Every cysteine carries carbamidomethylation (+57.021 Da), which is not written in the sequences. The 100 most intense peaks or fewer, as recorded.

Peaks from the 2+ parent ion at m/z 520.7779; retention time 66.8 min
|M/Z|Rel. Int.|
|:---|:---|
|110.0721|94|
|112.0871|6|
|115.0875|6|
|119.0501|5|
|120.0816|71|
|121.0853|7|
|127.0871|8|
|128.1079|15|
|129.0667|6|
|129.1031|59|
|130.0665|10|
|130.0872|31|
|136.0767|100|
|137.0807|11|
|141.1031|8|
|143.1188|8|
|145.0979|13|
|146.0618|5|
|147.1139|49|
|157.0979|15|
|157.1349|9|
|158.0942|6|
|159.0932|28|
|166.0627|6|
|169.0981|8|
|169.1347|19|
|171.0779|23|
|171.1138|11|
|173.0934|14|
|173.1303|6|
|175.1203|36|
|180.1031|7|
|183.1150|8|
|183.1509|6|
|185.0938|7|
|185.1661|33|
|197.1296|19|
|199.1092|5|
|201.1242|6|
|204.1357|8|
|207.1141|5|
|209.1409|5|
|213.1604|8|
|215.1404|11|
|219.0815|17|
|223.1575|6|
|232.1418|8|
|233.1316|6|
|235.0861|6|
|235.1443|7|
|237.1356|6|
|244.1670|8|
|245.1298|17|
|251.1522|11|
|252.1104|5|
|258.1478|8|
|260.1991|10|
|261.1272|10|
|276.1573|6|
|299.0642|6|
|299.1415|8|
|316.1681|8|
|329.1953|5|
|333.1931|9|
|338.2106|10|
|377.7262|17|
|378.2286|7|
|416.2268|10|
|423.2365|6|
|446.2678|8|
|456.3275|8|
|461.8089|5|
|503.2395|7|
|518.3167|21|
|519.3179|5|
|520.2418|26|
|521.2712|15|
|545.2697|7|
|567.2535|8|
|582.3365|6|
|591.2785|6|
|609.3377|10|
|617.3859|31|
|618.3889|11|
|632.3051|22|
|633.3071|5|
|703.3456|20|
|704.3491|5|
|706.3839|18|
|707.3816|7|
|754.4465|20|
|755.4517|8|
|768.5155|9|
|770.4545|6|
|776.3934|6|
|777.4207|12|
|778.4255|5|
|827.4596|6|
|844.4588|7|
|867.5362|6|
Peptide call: (-17.03)-QLIASESPGR (prob. 90%)
Modifications: cyclisation to pyroglutamate on the N-terminus | Calculated monoisotopic mass: 1039.5298 Da | Error: +11.0 ppm | Intensity explained: 12%
Annotation: immonium R-17 at 112.0871; y_1-17 at 158.0942; y_1 at 175.1203; a_2 at 197.1296; b_2-18 at 207.1141; y_2 at 232.1418; y_3 at 329.1953; b_3 at 338.2106; y_4 at 416.2268; y_5 at 545.2697; y_6 at 632.3051; y_6 isotope at 633.3071; y_7 at 703.3456; y_7 isotope at 704.3491

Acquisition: Species of origin: Bombyx mori. The sample: material: whole animal; time: egg, freshly laid (white); stage: egg. Peptides were produced with trypsin as the protease. Instrument and fragmentation method: Orbitrap Exploris 480, HCD.